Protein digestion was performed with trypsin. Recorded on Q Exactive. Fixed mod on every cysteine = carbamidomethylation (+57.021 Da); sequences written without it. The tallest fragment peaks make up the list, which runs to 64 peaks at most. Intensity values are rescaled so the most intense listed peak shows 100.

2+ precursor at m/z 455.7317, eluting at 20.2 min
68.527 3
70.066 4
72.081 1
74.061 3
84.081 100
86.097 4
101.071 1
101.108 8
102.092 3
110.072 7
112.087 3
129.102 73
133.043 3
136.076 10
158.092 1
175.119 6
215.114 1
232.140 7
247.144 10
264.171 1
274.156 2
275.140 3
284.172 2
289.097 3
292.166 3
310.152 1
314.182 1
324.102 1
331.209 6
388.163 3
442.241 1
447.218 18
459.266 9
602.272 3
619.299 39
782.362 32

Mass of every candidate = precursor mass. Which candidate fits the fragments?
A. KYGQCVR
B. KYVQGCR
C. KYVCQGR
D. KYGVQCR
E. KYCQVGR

E; KYCQVGR. Matching b and y ions: 5 for A, 5 for B, 6 for C, 5 for D and 8 for E.

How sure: 99%
Fragment ions: V immonium = 72.081 | K-NH3 immonium = 84.081 | Q immonium = 101.071 | a1 = 101.108 | R-NH3 immonium = 112.087 | C(cam) immonium = 133.043 | Y immonium = 136.076 | y1-NH3 = 158.092 | y1 = 175.119 | y2-NH3 = 215.114 | y2 = 232.140 | a2 = 264.171 | b2-H2O = 274.156 | b2-NH3 = 275.140 | CQ internal = 289.097 | b2 = 292.166 | y5^2+ = 310.152 | y3-NH3 = 314.182 | YC internal = 324.102 | y3 = 331.209 | CQV internal = 388.163 | y4-NH3 = 442.241 | precursor-NH3^2+ = 447.218 | y4 = 459.266 | y5-NH3 = 602.272 | y5 = 619.299 | y6 = 782.362